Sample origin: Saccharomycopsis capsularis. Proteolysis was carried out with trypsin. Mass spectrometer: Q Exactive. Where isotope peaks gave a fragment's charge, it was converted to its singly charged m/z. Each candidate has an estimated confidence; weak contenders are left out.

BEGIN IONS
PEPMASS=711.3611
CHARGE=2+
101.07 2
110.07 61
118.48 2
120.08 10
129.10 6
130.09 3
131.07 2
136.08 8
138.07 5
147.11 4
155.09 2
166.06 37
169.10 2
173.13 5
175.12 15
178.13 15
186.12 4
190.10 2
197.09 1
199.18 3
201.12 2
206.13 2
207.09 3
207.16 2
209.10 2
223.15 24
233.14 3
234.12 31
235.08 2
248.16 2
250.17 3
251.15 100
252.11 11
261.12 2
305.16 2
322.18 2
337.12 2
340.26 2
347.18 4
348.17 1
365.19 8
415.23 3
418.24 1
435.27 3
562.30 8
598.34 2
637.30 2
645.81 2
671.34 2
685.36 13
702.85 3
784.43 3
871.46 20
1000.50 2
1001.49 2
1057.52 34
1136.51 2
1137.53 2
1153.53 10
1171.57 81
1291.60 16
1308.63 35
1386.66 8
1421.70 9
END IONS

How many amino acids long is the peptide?
It has 12 residues.

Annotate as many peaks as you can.
110.07 [immonium H], 120.08 [immonium F], 136.08 [immonium Y], 175.12 [y1], 223.15 [a2], 233.14 [b2-H2O], 251.15 [b2], 252.11 [internal HN], 305.16 [y2-NH3], 322.18 [y2], 347.18 [b3-H2O], 348.17 [b3-NH3], 365.19 [b3], 418.24 [y3-NH3], 435.27 [y3], 598.34 [y4], 645.81 [y11-H2O++], 685.36 [y5], 702.85 [p-NH3++], 784.43 [y6], 871.46 [y7], 1000.50 [y8], 1057.52 [y9], 1171.57 [y10], 1291.60 [y11-NH3], 1308.63 [y11], 1421.70 [p]

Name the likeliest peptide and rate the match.
LHNGESVSYLFR (confidence 99%)

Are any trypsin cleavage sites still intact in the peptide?
The peptide contains none.

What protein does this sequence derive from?
ribose-phosphate diphosphokinase (DASC09_036400, A0AAV5QP30, Saccharomycopsis crataegensis), residues 305 to 316.